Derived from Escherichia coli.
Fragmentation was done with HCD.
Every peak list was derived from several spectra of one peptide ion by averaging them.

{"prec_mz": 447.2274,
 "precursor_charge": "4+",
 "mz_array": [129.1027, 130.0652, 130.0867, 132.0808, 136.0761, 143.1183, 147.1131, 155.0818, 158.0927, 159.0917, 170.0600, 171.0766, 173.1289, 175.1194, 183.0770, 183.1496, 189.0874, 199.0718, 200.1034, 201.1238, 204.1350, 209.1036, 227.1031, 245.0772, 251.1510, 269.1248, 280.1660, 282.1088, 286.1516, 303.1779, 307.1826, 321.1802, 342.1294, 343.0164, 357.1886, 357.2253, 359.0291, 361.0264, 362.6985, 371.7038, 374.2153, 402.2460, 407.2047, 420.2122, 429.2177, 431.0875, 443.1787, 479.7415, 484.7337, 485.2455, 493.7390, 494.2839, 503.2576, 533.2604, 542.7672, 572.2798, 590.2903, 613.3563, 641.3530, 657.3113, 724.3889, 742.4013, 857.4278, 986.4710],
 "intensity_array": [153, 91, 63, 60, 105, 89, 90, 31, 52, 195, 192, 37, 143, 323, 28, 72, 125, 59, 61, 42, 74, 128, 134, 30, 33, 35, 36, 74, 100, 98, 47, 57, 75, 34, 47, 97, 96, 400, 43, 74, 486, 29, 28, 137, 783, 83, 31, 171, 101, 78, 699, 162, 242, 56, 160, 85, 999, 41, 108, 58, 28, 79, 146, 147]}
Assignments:
y1-NH3+	158.0927
a2+	173.1289
y1+	175.1194
int. AQ	200.1034
b2+	201.1238
int. EP	227.1031
int. DE	245.0772
y2-NH3+	286.1516
y2+	303.1779
b5++	321.1802
int. DEP	342.1294
y3-NH3+	357.1886
b3+	357.2253
b6-H2O++	362.6985
b6++	371.7038
y3+	374.2153
b7-H2O++	420.2122
b7++	429.2177
int. TDEP	443.1787
b8-H2O++	484.7337
y4-H2O+	485.2455
b8++	493.7390
b4+	494.2839
y4+	503.2576
b9-H2O++	533.2604
y5-H2O+	572.2798
y5+	590.2903
a5+	613.3563
b5+	641.3530
b6-H2O+	724.3889
b6+	742.4013
b7+	857.4278
b8+	986.4710
Peptide call: SIRHFTDEPISEAQR
Est. probability: 99%
Mods: none; Elemental formula: C76H120N24O26; Intensity explained: 67%; Bonds covered: 12 of 14; Protein match: Oxygen-insensitive NADPH nitroreductase (nfsA, P17117); Taxon: Escherichia coli; Order not shown by the fragments: S1-I2, P9-I10